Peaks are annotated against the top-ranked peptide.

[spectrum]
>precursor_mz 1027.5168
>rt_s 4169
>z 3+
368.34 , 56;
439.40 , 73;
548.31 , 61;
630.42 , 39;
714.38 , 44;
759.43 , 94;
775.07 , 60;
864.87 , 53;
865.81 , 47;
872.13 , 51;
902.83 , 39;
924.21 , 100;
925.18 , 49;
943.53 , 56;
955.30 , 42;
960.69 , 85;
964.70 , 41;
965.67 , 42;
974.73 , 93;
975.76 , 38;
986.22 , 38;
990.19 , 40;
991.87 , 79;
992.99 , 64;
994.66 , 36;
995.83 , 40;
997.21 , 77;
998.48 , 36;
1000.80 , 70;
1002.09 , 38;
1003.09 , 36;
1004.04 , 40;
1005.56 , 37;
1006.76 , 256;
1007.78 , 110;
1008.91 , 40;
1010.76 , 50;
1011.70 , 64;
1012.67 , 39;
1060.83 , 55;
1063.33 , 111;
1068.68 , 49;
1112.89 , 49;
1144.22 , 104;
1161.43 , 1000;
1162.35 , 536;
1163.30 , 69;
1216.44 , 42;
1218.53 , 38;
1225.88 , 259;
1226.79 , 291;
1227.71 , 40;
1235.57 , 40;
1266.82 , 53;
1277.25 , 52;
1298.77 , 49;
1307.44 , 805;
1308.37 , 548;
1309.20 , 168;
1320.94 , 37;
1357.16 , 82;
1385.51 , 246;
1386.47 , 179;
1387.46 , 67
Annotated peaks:
| m/z | ion |
|---|---|
| 548.31 | y(4) |
| 960.69 | y(8) |
| 1006.76 | y(17)^2 |
| 1063.33 | y(18)^2 |
| 1161.43 | y(20)^2 |
| 1225.88 | y(21)^2 |
| 1307.44 | y(22)^2 |
| 1357.16 | y(23)^2 |
| 1385.51 | y(24)^2 |
| 924.21 | y(24)^3 |
| 630.42 | b(5) |
| 759.43 | b(6) |
| 1068.68 | b(9) |
| 1004.04 | b(17)^2 |
| 1266.82 | b(22)^2 |
| 943.53 | y(8)-NH3 |
Putative IDs: {"FYGVYEPVIC(+57.02)QRPGPNELPLSDYPLR selected as M+1": 0.55, "FYGVYEPVIC(+57.02)QRPGPN(+0.98)ELPLSDYPLR": 0.30, "anything else": 0.15}
Measured neutral mass: 3079.529 Da (M+1 peak)

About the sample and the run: Taxonomy: Mus musculus. The sample: run type: fraction series; material: brain; extract: whole proteome, in-gel tryptic digest; fraction: 4. The protease used was trypsin. Fragmentation was carried out by CID, with LTQ Orbitrap as the instrument. Fragment masses are of low resolution, good to about 0.5 m/z.